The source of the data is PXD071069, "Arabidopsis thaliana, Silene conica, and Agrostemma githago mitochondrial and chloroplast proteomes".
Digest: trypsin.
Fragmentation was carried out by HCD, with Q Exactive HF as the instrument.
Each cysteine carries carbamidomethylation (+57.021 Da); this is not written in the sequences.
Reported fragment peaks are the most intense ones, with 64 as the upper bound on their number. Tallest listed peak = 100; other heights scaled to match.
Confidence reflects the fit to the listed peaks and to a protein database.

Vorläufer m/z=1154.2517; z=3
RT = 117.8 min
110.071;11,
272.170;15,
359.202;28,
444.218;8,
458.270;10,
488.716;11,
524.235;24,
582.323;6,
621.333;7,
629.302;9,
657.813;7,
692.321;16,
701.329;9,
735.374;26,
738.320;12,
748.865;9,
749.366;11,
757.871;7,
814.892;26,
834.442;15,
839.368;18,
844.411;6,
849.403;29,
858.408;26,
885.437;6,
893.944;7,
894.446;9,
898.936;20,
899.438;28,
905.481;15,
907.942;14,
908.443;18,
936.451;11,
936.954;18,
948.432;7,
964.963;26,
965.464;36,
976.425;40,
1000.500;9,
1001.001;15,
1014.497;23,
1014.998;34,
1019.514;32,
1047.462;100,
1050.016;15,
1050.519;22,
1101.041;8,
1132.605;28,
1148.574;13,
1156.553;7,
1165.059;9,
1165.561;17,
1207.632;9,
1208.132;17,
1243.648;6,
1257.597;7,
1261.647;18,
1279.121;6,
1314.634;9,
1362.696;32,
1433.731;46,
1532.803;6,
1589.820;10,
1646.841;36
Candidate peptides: {"RSAEYMTHAPLGSLNSVGGVATEINAVNYVSPR": "99%"}
PTMs: none; Share of listed intensity explained: 93%; Backbone bonds with an ion: 26 of 32; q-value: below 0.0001; Order not shown by the fragments: R1-E4, Y5-M6, P10-L11, P32-R33
Interpreted peaks: y(2) = 272.170; y(3) = 359.202; y(4) = 458.270; y(5) = 621.333; y(6) = 735.374; y(7) = 834.442; y(8) = 905.481; y(9) = 1019.514; y(10) = 1132.605; y(11) = 1261.647; y(12) = 1362.696; y(13) = 1433.731; y(14) = 1532.803; y(15) = 1589.820; y(16) = 1646.841; y(24)²⁺ = 1207.632; b(4) = 444.218; b(6) = 738.320; b(7) = 839.368; b(8) = 976.425; b(8)²⁺ = 488.716; b(9) = 1047.462; b(9)²⁺ = 524.235; b(11) = 1257.597; b(11)²⁺ = 629.302; b(12)²⁺ = 657.813; b(13)²⁺ = 701.329; b(14)²⁺ = 757.871; b(15)²⁺ = 814.892; b(16)²⁺ = 858.408; b(17)²⁺ = 907.942; b(18)²⁺ = 936.451; b(19)²⁺ = 964.963; b(20)²⁺ = 1014.497; b(21)²⁺ = 1050.016; b(23)²⁺ = 1165.059; y(11)-H2O = 1243.648; b(13)-H2O²⁺ = 692.321; b(14)-H2O²⁺ = 748.865; b(16)-H2O²⁺ = 849.403; b(17)-H2O²⁺ = 898.936; b(23)-NH3²⁺ = 1156.553; a(8) = 948.432; prec-NH3³⁺ = 1148.574; int(PLGSLN) = 582.323; immonium H = 110.071; b(14)-H2O²⁺ 13C = 749.366; b(17)-H2O²⁺ 13C = 899.438; b(17)²⁺ 13C = 908.443; b(18)²⁺ 13C = 936.954; b(19)²⁺ 13C = 965.464; b(20)²⁺ 13C = 1014.998; b(21)²⁺ 13C = 1050.519; b(23)²⁺ 13C = 1165.561; y(24)²⁺ 13C = 1208.132